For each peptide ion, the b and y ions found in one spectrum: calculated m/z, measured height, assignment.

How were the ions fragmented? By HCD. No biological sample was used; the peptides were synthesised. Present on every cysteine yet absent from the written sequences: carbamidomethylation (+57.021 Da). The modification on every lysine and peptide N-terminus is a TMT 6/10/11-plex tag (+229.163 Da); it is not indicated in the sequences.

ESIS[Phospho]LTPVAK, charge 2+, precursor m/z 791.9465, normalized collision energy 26
359.213	32	b1
376.276	48	y1
446.245	24	b2
447.313	30	y2
546.381	4	y3
559.329	21	b3
643.434	100	y4
744.482	32	y5
857.566	22	y6
940.459	5	b6
1024.564	3	y7

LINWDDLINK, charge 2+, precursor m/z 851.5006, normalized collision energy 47
343.254	100	b1
376.276	29	y1
456.338	30	b2
490.319	25	y2
570.381	24	b3
603.403	8	y3
716.487	4	y4
756.461	4	b4
831.514	5	y5
871.488	8	b5
986.514	23	b6

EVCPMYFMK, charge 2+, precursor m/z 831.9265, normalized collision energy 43
359.213	100	b1
376.276	31	y1
458.281	39	b2
507.316	21	y2
618.312	36	b3
654.385	19	y3
715.365	5	b4
817.448	12	y4
846.405	15	b5
948.488	3	y5
1009.468	7	b6
1045.541	12	y6
1156.537	2	b7
1205.572	2	y7

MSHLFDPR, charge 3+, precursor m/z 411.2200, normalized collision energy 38
175.119	30	y1
272.172	100	y2
293.154	18	b3++
349.696	2	b4++
361.211	12	b1
448.243	24	b2
585.302	15	b3

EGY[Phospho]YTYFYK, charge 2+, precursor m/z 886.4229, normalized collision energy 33
359.213	84	b1
376.276	100	y1
416.234	25	b2
539.339	70	y2
659.264	34	b3
686.407	68	y3
822.327	28	b4
849.471	37	y4
923.375	24	b5
950.518	33	y5
1086.438	31	b6
1113.582	23	y6
1233.507	32	b7
1356.611	7	y7
1396.570	21	b8
1413.633	35	y8

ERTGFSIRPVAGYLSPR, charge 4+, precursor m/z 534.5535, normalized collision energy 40
175.119	100	y1
258.161	20	b2++
272.172	37	y2
308.684	6	b3++
337.195	4	b4++
359.204	60	y3
392.894	16	b8+++
410.729	8	b5++
425.245	5	b9+++
454.245	58	b6++
472.288	46	y4
480.269	15	y9++
481.947	4	b11+++
500.954	30	b12+++
510.787	26	b7++
515.314	10	b2
555.309	32	b13+++
558.320	13	y10++
593.000	18	y16+++
614.862	14	y11++
616.362	15	b3
622.014	8	b15+++
635.351	22	y5
637.364	5	b9++
658.378	51	y12++
686.899	6	b10++
692.373	57	y6
722.417	20	b11++
731.912	15	y13++
750.928	27	b12++
760.423	28	y14++
763.410	76	y7
810.946	31	y15++
832.460	38	b13++
862.478	20	y8
907.484	9	b6
959.531	53	y9

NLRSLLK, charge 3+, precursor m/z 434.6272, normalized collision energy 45
307.203	30	b3++
344.213	100	b1
350.719	11	b4++
376.276	95	y1
407.261	11	b5++
457.297	46	b2
489.360	56	y2
602.444	9	y3
689.476	21	y4

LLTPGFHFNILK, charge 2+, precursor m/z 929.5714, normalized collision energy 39
343.254	100	b1
376.276	61	y1
456.338	90	b2
489.360	48	y2
498.297	15	b7++
500.811	5	y6++
557.386	91	b3
571.832	4	b8++
602.444	19	y3
628.853	24	b9++
651.382	16	y9++
685.395	6	b10++
701.906	4	y10++
711.460	12	b5
716.487	34	y4
858.529	21	b6
863.555	39	y5
995.588	15	b7
1000.614	27	y6
1147.682	10	y7
1204.704	8	y8
1256.699	13	b9
1301.757	54	y9
1369.783	8	b10
1402.804	11	y10

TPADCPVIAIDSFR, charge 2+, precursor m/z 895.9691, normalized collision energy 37
175.119	32	y1
322.187	5	y2
331.218	94	b1
409.219	100	y3
499.308	8	b3
524.246	8	y4
614.335	57	b4
637.330	6	y5
708.367	16	y6
730.864	3	y13++
774.365	32	b5
821.452	12	y7
871.418	3	b6
920.520	5	y8
970.487	21	b7
1017.573	39	y9
1083.571	9	b8
1154.608	8	b9
1177.603	76	y10
1267.692	2	b10
1292.630	11	y11
1363.667	9	y12
1382.719	5	b11
1460.720	73	y13

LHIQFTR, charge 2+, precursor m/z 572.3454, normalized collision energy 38
175.119	100	y1
276.167	10	y2
343.254	69	b1
361.232	67	b4++
401.222	12	y6++
423.235	10	y3
434.766	15	b5++
480.313	93	b2
485.290	4	b6++
551.294	22	y4
593.397	49	b3
664.378	28	y5
721.456	36	b4
801.437	69	y6
868.524	13	b5

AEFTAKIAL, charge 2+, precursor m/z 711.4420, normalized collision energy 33
301.207	24	b1
430.250	34	b2
553.834	73	b6++
577.318	12	b3
610.376	100	b7++
645.895	98	b8++
673.481	8	y4
678.366	9	b4
744.518	9	y5
749.403	8	b5
845.566	8	y6
992.634	11	y7
1121.677	9	y8

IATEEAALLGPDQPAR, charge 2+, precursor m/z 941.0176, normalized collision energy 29
175.119	7	y1
343.209	14	y3
343.254	34	b1
414.291	21	b2
471.267	100	y4
515.339	10	b3
644.382	15	b4
683.347	13	y6
740.369	47	y7
773.424	26	b5
844.461	19	b6
853.453	25	y8
915.498	35	b7
966.537	19	y9
1028.583	44	b8
1037.574	14	y10
1108.611	19	y11
1141.667	57	b9
1198.688	19	b10
1237.654	15	y12
1366.696	11	y13
1410.768	45	b12
1467.744	23	y14
1538.781	45	y15
1706.916	5	b15

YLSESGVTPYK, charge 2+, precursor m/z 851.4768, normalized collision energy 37
376.276	49	y1
393.234	69	b1
506.318	34	b2
539.339	10	y2
593.350	19	b3
636.392	100	y3
722.392	26	b4
737.440	32	y4
809.424	19	b5
836.508	2	y5
866.446	46	b6
893.529	10	y6
965.514	29	b7
980.561	12	y7
1066.562	23	b8
1109.604	4	y8
1196.636	10	y9
1309.720	6	y10
1326.678	3	b10

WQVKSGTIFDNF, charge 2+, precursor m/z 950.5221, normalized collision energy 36
166.086	2	y1
280.129	5	y2
416.250	29	b1
542.225	2	y4
544.308	34	b2
572.848	19	b6++
623.371	83	b7++
643.377	19	b3
679.913	51	b8++
753.448	20	b9++
810.961	100	b10++
867.983	29	b11++
1000.634	7	b4
1087.666	3	b5
1144.688	3	b6
1245.736	7	b7
1257.668	7	y9
1356.736	4	y10
1358.820	2	b8
1484.795	3	y11
1620.915	2	b10